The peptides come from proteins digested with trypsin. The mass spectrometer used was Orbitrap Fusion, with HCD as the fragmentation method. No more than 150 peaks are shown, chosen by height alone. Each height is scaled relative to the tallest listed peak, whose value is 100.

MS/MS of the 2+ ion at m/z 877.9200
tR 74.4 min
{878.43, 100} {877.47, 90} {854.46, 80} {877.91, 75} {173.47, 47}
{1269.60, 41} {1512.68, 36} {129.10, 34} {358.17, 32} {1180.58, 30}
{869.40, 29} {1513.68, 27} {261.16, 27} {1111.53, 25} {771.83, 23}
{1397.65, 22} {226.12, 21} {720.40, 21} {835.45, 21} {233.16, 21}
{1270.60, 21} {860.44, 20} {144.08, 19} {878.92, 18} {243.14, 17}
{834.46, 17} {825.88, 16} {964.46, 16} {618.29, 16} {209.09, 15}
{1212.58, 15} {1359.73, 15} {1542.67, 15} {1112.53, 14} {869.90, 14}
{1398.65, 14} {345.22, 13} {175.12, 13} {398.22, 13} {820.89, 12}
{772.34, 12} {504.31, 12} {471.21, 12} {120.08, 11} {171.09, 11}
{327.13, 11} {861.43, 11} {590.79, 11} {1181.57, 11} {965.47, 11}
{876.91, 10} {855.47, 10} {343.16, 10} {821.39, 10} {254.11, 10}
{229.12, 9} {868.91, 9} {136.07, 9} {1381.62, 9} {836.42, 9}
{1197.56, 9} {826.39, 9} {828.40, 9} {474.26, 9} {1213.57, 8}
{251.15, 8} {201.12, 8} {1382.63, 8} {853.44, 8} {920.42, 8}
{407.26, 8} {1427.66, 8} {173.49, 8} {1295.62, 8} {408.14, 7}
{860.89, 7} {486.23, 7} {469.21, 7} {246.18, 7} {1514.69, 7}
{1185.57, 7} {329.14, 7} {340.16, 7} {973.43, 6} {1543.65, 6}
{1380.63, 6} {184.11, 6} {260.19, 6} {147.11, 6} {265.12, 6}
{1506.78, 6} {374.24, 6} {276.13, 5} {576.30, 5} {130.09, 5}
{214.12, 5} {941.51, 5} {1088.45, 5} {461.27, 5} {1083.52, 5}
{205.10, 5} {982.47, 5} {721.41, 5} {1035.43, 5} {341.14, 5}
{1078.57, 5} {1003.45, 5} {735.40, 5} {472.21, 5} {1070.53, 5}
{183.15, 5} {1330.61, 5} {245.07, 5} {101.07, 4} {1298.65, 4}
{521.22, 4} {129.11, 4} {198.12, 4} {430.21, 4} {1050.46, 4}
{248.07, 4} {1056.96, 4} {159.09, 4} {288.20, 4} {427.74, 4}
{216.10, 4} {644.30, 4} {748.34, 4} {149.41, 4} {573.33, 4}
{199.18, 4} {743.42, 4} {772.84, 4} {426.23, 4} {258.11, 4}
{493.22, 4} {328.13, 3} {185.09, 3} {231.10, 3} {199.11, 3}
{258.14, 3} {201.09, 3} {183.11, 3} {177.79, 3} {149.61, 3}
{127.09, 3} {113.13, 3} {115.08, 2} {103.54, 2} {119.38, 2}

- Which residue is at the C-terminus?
  Arginine [R].

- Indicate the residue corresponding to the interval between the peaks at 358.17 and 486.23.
  Subtraction gives 128.06, which matches the residue mass of glutamine (Q) (128.06).

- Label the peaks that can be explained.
  - 175.12: y1
- 288.20: y2
- 345.22: y3
- 474.26: y4
- 573.33: y5
- 720.40: y6
- 964.46: y8
- 1111.53: y9
- 1212.58: y10
- 1269.60: y11
- 1397.65: y12
- 1512.68: y13
- 820.89: y14(2+)
- 243.14: b2
- 358.17: b3
- 486.23: b4
- 1035.43: b9
- 1380.63: y12-17
- 748.34: y13-17(2+)
- 226.12: b2-17
- 340.16: b3-18
- 341.14: b3-17
- 868.91: parent-18(2+)
- 869.40: parent-17(2+)
- 877.91: parent(2+)
- 101.07: immonium Q
- 120.08: immonium F
- 129.11: immonium R
- 821.39: y14(2+) iso1
- 869.90: parent-17(2+) iso1
- 965.47: y8 iso1
- 1112.53: y9 iso1
- 1270.60: y11 iso1
- 1381.62: y12-17 iso1
- 1398.65: y12 iso1
- 1513.68: y13 iso1
- 1514.69: y13 iso2

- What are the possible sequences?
  NKDQGTFEDFVEGLR
Conf.: confident, 99%

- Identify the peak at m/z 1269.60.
  m/z 1269.60 corresponds to y11, i.e. the last 11 residues (GTFEDFVEGLR), charge 1+.

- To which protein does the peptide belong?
  Myosin light polypeptide 6 isoform X1 (ROHU_029897, A0A498LTG0), residues 138 to 152; number of other genes with the same peptide: 1.